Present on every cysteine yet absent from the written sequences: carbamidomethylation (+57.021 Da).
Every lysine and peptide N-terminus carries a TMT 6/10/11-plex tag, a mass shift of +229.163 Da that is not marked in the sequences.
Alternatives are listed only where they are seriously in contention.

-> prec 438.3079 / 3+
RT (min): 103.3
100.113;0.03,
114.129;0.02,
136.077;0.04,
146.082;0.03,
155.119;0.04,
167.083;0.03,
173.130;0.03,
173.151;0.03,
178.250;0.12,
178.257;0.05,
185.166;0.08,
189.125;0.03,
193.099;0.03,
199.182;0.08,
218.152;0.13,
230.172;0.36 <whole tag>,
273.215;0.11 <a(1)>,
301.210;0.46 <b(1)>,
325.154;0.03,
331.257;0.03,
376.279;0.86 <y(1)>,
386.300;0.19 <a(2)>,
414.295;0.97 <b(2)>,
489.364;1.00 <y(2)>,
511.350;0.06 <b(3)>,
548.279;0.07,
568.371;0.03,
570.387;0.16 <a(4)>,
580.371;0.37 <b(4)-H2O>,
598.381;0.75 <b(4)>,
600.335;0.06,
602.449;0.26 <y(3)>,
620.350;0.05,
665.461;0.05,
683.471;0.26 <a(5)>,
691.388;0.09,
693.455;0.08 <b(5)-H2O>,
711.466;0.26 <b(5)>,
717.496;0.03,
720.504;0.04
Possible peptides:
1. AIPSIILK [0.99]
PTMs: only the fixed ones | Chemical formula: C57[13C]8H115N11[15N]2O14 | Order taken from the database: none

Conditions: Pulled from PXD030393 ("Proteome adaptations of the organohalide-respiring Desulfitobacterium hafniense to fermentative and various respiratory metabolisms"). Organism(s): Desulfitobacterium hafniense DCB-2. Sample conditions: strain: DCB-2; material: cells; extract: OFF-Gel peptide fraction; fraction: 12. enzyme=trypsin. The instrument in this experiment was Orbitrap Fusion Lumos; ions were fragmented by HCD.